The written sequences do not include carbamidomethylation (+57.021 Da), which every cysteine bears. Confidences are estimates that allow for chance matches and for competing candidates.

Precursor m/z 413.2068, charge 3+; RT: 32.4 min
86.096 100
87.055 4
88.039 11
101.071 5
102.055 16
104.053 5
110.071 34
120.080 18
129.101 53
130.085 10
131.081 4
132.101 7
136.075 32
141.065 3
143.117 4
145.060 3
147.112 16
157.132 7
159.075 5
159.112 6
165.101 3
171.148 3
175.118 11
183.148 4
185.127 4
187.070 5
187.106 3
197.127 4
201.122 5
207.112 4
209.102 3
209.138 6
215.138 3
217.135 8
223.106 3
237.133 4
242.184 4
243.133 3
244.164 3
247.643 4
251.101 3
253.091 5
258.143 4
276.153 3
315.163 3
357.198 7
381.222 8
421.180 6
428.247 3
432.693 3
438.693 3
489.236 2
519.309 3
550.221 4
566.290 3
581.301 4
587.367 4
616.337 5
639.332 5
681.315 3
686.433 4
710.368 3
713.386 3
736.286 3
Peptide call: LKADEPAHDEL
Probability correct: 80%
Next best: something else (confidence 20%)
Labelled peaks: immonium L/I (86.096), immonium H (110.071), immonium E (102.055), immonium D (88.039), y1 (132.101), internal-PAHD (421.180), b2 (242.184), internal-PAHDE (550.221), b4 (428.247), y2-H2O (243.133), y6 (681.315), internal-KAD (315.163), b9(2+) (489.236)

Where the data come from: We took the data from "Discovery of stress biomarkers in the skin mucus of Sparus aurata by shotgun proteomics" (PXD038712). The sample was prepared from Sparus aurata. Experimental condition: material: skin mucus; treatment: hypoxia. Protein cleavage by trypsin. Acquired on Q Exactive.